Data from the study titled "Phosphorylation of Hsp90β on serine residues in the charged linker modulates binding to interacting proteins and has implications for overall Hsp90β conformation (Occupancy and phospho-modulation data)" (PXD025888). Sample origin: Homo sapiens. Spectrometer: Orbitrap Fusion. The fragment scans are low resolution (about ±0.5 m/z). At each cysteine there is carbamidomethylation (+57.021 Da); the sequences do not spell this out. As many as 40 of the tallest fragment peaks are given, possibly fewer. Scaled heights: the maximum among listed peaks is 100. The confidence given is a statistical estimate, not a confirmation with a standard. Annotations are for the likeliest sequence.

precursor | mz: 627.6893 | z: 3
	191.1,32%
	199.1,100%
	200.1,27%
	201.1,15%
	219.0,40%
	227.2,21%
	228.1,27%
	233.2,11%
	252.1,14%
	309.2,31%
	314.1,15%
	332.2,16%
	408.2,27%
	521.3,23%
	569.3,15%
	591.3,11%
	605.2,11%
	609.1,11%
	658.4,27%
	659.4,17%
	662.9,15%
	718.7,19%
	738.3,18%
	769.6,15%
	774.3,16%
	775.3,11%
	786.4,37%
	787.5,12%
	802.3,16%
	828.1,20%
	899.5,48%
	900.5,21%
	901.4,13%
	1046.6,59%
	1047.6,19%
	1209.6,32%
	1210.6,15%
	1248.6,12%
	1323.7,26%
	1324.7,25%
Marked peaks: 199.1 = a2 | 227.2 = b2 | 252.1 = y2 | 309.2 = y3 | 314.1 = b3 | 408.2 = y4 | 521.3 = y5 | 605.2 = y10^2 | 658.4 = y6 | 718.7 = y12^2 | 786.4 = y7 | 787.5 = y7 M+1 | 828.1 = y14^2 | 899.5 = y8 | 900.5 = y8 M+1 | 1046.6 = y9 | 1047.6 = y9 M+1 | 1209.6 = y10 | 1210.6 = y10 M+1 | 1323.7 = y11 | 1324.7 = y11 M+1
First choice: IISMLNYFLQHLVGPK(+8)
Certainty: 0.99
Modifications: a heavy SILAC label on K16 | Elemental formula: C83[13C]6H141N19[15N]2O21S | Monoisotopic mass: 1880.0474 Da | Precursor error: -0.7 ppm | Matched intensity: 64% | Bonds covered: 13 of 15 | Organism: Homo sapiens